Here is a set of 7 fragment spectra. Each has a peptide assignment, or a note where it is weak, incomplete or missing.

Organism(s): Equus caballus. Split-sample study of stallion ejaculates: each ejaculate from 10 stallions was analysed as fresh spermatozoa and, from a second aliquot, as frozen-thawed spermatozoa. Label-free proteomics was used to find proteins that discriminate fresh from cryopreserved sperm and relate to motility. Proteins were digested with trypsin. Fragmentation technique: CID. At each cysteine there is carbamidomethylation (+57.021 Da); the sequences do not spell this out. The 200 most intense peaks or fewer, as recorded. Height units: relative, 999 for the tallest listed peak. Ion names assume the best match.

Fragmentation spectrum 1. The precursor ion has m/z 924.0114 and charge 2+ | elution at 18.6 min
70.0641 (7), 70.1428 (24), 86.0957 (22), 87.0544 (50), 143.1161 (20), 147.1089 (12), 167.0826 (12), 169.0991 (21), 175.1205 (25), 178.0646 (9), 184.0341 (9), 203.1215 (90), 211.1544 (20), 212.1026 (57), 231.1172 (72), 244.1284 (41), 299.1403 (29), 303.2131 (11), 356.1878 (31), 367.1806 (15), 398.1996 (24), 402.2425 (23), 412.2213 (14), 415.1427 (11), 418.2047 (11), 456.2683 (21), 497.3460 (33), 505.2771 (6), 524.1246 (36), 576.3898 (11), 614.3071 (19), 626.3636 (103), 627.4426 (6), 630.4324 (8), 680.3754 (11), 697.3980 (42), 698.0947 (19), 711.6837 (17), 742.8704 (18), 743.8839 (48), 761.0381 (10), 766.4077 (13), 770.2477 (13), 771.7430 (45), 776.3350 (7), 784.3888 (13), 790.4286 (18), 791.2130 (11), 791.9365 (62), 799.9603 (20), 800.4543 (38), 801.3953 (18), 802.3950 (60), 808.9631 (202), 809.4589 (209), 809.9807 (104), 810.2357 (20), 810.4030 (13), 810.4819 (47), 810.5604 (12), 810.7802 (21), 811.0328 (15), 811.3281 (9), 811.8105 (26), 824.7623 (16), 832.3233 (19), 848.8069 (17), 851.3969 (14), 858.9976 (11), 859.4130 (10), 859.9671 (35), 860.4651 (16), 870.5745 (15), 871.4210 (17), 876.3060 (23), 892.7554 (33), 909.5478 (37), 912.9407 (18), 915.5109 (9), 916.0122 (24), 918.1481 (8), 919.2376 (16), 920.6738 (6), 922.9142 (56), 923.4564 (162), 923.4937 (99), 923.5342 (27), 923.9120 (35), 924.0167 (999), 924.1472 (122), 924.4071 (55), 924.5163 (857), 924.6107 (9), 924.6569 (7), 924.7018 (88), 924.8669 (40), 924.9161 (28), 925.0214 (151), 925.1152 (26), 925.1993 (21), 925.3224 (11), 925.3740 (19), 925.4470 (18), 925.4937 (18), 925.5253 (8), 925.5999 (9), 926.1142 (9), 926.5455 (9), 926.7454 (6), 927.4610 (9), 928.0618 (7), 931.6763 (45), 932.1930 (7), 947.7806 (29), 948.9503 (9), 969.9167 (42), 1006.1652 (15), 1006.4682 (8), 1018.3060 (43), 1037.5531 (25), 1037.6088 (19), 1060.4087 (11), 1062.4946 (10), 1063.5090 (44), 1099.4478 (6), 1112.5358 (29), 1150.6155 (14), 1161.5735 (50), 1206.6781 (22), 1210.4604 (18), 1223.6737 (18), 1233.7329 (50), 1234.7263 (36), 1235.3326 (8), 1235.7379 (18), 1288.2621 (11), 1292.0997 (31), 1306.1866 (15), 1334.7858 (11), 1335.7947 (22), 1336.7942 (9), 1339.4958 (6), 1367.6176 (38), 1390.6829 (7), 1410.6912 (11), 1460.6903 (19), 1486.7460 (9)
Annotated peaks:
- y2, 303.2131
- y5, 626.3636
- y6, 697.3980
- y8, 909.5478
- y9, 1037.6088
- y11, 1233.7329
- y12, 1334.7858
- y15^2+, 808.9631
- b2, 231.1172
- b6, 614.3071
- b8, 810.4030
- b10, 1037.5531
- b11, 1150.6155
- y6-NH3, 680.3754
- y15-H2O^2+, 799.9603
- y15-NH3^2+, 800.4543
- a2, 203.1215
- prec-NH3^2+, 915.5109
- prec^2+, 924.0167
- internal-NTPV, 412.2213
- immonium P, 70.0641
- immonium L/I, 86.0957
- immonium N, 87.0544
- y15^2+ isotope, 809.4589
- prec^2+ isotope, 924.5163
- y11 isotope, 1234.7263
- y11 2nd isotope, 1235.7379
Peptide: MVPANTPVQVIAPPERK, 0.99
Precursor error: -2.8 ppm | Matched intensity: 49% | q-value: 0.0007

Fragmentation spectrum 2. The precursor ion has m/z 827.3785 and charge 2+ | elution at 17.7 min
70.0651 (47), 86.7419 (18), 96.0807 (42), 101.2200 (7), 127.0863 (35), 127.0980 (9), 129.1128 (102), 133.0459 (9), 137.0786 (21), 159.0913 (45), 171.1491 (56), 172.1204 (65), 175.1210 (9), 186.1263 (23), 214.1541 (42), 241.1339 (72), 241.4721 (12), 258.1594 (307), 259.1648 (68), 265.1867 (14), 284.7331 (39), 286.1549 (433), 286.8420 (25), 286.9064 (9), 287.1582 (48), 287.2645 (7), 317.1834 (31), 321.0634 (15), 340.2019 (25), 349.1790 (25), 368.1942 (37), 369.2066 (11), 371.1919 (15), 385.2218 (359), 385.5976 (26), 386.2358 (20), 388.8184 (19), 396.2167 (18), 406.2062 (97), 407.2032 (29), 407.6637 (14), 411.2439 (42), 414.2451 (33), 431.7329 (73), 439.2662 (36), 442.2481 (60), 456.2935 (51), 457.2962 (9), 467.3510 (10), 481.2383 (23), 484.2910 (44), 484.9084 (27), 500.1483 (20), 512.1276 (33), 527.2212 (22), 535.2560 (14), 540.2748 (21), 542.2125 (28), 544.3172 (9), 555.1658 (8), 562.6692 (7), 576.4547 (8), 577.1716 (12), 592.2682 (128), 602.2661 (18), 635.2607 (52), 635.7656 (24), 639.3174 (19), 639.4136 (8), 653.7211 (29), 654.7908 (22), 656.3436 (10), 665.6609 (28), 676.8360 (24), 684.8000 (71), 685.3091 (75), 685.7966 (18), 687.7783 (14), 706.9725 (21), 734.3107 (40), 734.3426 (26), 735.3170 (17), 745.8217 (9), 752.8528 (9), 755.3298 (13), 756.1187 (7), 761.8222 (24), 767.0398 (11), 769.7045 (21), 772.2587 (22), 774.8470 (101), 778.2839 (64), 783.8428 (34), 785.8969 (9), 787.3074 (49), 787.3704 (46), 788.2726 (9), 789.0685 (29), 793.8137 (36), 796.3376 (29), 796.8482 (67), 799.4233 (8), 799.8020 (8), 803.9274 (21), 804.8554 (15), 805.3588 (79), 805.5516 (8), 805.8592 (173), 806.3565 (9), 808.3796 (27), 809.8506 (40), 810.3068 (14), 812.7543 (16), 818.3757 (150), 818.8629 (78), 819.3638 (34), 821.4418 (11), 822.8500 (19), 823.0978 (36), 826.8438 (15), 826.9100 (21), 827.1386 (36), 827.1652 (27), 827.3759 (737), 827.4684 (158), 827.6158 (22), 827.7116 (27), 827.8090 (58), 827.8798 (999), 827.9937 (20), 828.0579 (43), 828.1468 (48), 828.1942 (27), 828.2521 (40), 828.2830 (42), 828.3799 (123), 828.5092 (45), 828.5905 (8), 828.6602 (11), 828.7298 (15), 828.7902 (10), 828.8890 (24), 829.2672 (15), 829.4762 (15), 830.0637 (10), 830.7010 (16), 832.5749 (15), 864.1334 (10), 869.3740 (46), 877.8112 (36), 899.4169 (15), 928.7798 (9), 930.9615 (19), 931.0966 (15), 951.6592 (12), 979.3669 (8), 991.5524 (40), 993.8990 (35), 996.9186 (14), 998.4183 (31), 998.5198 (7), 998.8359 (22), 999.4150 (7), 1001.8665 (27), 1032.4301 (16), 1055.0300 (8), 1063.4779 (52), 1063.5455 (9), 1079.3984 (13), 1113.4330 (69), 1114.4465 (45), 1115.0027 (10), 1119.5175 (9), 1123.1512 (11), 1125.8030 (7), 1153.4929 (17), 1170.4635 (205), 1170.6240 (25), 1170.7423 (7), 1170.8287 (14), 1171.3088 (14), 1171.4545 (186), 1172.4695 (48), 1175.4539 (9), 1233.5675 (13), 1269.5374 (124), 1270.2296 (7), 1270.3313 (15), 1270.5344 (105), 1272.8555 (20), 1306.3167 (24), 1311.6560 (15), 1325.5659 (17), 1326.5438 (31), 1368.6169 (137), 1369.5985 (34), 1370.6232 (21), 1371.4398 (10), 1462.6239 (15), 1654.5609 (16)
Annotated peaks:
- y1, 175.1210
- y3, 349.1790
- y4, 406.2062
- y5, 535.2560
- y6, 592.2682
- y7, 755.3298
- y8, 869.3740
- y9, 998.4183
- y10, 1113.4330
- y11, 1170.4635
- y12, 1269.5374
- y12^2+, 635.2607
- y13, 1368.6169
- y13^2+, 684.8000
- y14^2+, 734.3426
- b2, 286.1549
- b3, 385.2218
- b4, 484.2910
- b6, 656.3436
- b8, 899.4169
- b10, 1119.5175
- b14-NH3, 1462.6239
- a2, 258.1594
- a4, 456.2935
- prec-H2O^2+, 818.3757
- prec-NH3^2+, 818.8629
- prec^2+, 827.3759
- internal-VVGD, 371.1919
- immonium R, 129.1128
- immonium W, 159.0913
- a2 isotope, 259.1648
- b2 isotope, 287.1582
- a4 isotope, 457.2962
- y12^2+ isotope, 635.7656
- prec-NH3^2+ isotope, 819.3638
- y9 isotope, 999.4150
- y12 isotope, 1270.5344
Peptide: WVVVGDENYGEGSSR, 0.99
Precursor error: -0.4 ppm | Matched intensity: 40% | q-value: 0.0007

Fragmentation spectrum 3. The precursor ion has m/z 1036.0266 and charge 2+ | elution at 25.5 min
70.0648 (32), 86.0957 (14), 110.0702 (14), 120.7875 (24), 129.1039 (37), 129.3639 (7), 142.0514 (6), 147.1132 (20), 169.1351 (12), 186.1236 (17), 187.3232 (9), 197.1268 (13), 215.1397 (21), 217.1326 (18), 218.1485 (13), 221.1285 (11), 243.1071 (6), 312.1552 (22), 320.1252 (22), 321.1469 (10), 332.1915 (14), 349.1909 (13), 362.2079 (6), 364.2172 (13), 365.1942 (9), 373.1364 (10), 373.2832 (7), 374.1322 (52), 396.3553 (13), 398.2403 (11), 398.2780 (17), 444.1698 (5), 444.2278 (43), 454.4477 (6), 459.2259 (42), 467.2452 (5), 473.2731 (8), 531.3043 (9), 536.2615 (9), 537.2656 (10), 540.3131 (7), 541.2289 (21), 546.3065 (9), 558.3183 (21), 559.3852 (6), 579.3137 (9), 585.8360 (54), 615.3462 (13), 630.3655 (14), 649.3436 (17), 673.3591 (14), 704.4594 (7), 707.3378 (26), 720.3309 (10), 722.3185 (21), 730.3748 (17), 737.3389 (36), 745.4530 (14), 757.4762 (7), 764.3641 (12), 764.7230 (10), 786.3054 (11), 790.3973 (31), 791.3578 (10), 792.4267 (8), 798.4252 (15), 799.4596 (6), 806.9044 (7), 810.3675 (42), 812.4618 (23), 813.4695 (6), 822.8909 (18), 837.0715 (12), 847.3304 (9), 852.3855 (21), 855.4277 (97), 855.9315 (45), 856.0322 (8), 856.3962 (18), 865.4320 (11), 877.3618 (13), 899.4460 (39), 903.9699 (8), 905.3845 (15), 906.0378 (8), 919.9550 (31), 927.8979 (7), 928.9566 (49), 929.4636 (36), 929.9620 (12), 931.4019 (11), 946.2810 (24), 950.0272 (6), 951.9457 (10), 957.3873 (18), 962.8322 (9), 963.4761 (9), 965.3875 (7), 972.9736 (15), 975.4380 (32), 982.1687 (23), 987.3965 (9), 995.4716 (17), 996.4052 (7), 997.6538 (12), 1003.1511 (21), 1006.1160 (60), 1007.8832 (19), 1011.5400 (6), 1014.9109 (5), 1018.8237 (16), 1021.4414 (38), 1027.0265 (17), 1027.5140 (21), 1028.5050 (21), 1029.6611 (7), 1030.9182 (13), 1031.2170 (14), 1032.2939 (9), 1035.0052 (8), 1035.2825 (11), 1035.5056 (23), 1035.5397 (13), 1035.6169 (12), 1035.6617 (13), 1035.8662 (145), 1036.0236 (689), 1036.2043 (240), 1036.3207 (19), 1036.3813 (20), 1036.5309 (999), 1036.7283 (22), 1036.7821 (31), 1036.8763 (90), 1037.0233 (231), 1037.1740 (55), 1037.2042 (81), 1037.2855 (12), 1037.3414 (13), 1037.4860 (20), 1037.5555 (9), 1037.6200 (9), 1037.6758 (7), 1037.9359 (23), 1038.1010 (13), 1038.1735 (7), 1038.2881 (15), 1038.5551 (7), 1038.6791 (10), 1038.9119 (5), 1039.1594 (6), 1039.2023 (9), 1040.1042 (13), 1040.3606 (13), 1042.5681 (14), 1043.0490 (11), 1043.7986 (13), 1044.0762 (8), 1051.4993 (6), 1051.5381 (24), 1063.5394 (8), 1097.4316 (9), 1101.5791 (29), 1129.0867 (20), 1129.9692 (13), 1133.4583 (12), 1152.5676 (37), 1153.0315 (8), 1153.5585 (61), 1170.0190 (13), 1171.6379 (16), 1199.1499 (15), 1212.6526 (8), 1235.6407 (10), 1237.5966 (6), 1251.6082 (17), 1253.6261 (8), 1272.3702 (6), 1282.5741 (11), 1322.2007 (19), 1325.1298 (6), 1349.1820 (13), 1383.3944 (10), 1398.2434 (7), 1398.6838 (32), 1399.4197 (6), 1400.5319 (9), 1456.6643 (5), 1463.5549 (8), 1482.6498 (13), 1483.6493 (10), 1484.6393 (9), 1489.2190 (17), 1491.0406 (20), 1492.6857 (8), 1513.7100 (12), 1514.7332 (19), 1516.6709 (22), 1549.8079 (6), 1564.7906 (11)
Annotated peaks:
- y1, 147.1132
- y2, 218.1485
- y3, 332.1915
- y6, 737.3389
- y7, 865.4320
- y9, 1051.4993
- y10, 1152.5676
- y11, 1251.6082
- y12, 1398.6838
- y13, 1513.7100
- y14^2+, 806.9044
- y15^2+, 855.4277
- y16^2+, 928.9566
- b2, 215.1397
- b3, 362.2079
- b5, 558.3183
- b6, 673.3591
- y6-NH3, 720.3309
- y16-H2O^2+, 919.9550
- b2-H2O, 197.1268
- b5-H2O, 540.3131
- prec-H2O^2+, 1027.0265
- prec-NH3^2+, 1027.5140
- prec^2+, 1036.0236
- internal-PVD, 312.1552
- internal-EEN, 373.1364
- internal-EENA, 444.1698
- immonium P, 70.0648
- immonium L/I, 86.0957
- y15^2+ isotope, 855.9315
- y16^2+ isotope, 929.4636
- y16^2+ 2nd isotope, 929.9620
Peptide: ITFPVDFVTADKFEENAK, 0.99
Precursor error: +3.7 ppm | Matched intensity: 25% | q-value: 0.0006

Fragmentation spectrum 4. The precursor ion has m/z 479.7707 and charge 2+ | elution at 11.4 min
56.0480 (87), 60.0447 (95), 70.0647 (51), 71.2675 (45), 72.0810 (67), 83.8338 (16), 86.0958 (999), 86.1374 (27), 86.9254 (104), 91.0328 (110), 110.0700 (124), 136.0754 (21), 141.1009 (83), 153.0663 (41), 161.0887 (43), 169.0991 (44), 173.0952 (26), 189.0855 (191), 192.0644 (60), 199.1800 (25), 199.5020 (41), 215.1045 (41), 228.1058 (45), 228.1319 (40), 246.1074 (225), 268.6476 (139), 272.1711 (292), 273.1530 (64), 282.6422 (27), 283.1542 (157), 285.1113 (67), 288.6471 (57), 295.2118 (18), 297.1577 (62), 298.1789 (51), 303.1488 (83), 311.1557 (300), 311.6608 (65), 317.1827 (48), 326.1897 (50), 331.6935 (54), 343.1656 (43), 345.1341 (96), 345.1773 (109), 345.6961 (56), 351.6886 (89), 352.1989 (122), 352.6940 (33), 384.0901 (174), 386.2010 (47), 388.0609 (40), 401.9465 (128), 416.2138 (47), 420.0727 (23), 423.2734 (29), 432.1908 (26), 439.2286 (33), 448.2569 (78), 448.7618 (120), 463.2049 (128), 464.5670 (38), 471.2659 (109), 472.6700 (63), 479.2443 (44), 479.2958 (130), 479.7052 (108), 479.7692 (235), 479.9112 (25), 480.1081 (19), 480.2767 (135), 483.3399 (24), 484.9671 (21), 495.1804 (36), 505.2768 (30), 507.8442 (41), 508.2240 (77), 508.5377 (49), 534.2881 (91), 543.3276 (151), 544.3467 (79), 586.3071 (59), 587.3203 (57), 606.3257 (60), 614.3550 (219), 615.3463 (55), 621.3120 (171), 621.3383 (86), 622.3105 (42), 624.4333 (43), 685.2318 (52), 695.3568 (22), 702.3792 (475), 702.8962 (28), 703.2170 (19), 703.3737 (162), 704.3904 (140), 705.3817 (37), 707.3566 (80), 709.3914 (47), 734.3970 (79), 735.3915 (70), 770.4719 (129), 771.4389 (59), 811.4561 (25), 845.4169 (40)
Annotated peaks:
- y5, 543.3276
- y5^2+, 272.1711
- y6, 614.3550
- b2, 189.0855
- b3, 246.1074
- b4, 345.1773
- b5, 416.2138
- b8-H2O, 709.3914
- a4, 317.1827
- prec^2+, 479.7692
- internal-GVA, 228.1319
- immonium S, 60.0447
- immonium P, 70.0647
- immonium V, 72.0810
- immonium L/I, 86.0958
Peptide: TSGVAPTLGR, 0.85 or another sequence or form, 0.15
Precursor error: +2.6 ppm | Matched intensity: 30% | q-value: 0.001

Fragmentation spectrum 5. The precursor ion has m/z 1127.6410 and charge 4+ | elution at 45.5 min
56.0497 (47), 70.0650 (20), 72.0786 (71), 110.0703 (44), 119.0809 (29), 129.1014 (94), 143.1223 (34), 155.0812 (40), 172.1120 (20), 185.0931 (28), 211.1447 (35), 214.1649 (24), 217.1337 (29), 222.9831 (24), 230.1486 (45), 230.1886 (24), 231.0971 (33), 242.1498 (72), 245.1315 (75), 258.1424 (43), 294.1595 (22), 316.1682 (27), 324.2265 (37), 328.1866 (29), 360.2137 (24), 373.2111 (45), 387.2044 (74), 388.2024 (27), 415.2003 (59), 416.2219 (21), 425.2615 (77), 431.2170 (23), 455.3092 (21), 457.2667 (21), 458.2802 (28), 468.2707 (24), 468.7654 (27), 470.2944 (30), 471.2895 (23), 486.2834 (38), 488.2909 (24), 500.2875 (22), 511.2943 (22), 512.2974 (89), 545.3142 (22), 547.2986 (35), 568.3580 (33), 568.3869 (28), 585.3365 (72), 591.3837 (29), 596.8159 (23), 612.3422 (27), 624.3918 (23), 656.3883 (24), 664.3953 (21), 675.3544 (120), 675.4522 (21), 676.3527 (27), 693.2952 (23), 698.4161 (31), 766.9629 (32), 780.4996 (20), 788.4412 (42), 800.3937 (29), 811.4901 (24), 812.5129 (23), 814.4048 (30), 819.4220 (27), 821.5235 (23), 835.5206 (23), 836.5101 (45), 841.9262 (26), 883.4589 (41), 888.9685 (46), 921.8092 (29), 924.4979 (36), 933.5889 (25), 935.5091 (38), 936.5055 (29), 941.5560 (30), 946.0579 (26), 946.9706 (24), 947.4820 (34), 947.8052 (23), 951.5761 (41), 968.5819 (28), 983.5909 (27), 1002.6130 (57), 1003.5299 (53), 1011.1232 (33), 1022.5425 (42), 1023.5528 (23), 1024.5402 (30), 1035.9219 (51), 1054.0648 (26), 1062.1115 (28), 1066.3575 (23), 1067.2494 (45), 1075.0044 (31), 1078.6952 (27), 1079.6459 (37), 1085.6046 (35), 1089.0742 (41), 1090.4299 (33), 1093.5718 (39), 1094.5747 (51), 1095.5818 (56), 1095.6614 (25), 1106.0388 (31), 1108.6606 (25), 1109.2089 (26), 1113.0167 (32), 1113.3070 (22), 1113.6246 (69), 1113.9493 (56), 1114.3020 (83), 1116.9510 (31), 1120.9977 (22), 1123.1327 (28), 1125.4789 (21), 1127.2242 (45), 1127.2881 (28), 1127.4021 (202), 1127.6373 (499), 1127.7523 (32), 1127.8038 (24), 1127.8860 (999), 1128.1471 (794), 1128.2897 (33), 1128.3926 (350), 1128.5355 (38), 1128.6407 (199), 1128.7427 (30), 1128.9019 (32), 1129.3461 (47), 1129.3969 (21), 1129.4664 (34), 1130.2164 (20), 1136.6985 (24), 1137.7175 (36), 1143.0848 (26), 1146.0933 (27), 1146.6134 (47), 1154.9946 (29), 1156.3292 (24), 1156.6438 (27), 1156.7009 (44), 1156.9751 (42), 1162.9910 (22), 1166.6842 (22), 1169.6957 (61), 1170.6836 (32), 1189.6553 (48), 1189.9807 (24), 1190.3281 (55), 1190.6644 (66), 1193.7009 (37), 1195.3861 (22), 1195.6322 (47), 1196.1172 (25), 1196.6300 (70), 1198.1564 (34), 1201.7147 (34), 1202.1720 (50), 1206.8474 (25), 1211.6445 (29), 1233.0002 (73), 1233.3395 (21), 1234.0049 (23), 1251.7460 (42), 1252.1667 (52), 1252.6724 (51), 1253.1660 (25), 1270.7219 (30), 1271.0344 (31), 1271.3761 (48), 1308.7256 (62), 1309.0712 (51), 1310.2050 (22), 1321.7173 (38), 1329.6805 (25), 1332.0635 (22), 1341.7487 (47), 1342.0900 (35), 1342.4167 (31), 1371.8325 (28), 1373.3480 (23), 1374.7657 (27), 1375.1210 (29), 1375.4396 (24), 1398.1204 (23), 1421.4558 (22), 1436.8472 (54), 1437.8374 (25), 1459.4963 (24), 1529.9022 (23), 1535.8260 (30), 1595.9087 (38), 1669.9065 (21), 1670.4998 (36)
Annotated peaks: no ion series assigned
Peptide: unassigned

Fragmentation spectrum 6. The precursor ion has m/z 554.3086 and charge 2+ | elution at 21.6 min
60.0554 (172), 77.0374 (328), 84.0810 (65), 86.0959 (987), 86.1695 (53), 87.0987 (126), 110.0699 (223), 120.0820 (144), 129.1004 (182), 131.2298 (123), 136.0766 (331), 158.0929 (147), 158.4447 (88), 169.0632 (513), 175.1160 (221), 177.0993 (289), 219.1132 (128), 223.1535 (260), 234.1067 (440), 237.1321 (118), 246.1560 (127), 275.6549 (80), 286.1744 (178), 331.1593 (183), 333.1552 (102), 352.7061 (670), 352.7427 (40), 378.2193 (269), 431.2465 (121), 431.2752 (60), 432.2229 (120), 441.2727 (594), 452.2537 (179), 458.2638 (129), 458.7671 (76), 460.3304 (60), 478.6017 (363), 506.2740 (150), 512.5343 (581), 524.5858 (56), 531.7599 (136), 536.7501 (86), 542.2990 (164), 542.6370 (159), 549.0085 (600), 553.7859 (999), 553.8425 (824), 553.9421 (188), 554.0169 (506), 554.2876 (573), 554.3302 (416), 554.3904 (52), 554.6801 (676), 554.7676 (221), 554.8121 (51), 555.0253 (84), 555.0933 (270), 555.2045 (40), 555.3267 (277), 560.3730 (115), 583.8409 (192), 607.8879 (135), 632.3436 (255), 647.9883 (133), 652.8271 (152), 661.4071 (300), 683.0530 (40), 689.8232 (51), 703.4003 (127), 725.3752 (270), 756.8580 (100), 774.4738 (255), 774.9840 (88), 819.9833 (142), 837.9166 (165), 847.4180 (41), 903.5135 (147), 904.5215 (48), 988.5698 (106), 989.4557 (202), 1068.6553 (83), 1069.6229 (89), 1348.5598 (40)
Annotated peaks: no ion series assigned
Peptide: no reliable match

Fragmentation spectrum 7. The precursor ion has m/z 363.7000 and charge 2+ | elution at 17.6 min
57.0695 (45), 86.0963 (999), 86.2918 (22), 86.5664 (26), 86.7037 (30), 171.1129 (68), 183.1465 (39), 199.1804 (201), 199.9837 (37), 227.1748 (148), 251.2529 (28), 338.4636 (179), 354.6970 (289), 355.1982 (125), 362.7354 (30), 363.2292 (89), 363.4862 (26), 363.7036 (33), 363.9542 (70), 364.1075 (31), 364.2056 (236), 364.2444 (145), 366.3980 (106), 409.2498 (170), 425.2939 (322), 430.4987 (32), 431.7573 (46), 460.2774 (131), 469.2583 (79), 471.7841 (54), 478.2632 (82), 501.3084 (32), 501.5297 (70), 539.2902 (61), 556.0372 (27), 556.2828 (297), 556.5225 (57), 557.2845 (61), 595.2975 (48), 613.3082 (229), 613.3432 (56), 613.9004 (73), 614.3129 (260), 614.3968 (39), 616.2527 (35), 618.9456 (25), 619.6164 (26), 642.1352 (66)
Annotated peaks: no ion series assigned
Peptide: not identified